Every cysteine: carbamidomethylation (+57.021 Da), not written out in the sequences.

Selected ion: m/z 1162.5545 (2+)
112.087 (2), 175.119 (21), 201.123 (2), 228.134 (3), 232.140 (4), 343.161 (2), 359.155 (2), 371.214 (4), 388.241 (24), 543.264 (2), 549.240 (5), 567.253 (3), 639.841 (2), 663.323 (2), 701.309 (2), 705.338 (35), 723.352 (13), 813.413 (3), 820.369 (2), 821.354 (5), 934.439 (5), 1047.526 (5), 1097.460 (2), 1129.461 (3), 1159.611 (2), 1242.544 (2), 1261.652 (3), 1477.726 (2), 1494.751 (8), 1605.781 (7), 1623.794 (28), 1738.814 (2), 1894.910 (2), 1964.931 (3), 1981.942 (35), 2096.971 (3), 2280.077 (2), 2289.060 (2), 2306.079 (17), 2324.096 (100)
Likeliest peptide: LNDSGVDESETIILDYGDGRR [99%]
Chemical formula: C96H154N28O39; Matched intensity: 88%; Backbone bonds with an ion: 10 of 20; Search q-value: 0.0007; Protein match: Trans-1,2-dihydrobenzene-1,2-diol dehydrogenase (SFRICE_009594, A0A2H1VG95); Precursor neutral mass: 2323.094 Da; Order taken from the database: L1-N2, G5-V6, S9-E10, T11-D15, Y16-D18, G19-R20
Explained peaks: 175.12 = y1 +R, 388.24 = y3 +GR, 723.35 = y6 +YGD, 639.84 = y11 2+, 1494.75 = y13 +SE, 1623.79 = y14 +E, 1738.81 = y15 +D, 1894.91 = y17 +GV, 1981.94 = y18 +S, 2096.97 = y19 +D, 228.13 = b2 +LN, 343.16 = b3 +D, 701.31 = b7, 371.21 = y3-NH3, 543.26 = y5-NH3, 705.34 = y6-H2O, 820.37 = y7-H2O, 821.35 = y7-NH3, 934.44 = y8-NH3, 1047.53 = y9-NH3, 1159.61 = y10-H2O, 1261.65 = y11-NH3, 1477.73 = y13-NH3, 1605.78 = y14-H2O, 1964.93 = y18-NH3, 1129.46 = b11-H2O, 1242.54 = b12-H2O, 2324.10 = prec, 359.16 = internal-DSGV, 112.09 = immonium R-NH3

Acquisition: Species listed for the study: Spodoptera frugiperda and Trichoplusia ni. Conditions of this sample: strain: Sf21; material: cells; extract: tryptic peptides, high pH reversed-phase prefractionated; method: MaxQuant Andromeda peak list, HCD FTMS. Enzyme used for proteolysis: trypsin. Fragments with a clear isotope pattern were recalculated as singly charged ions.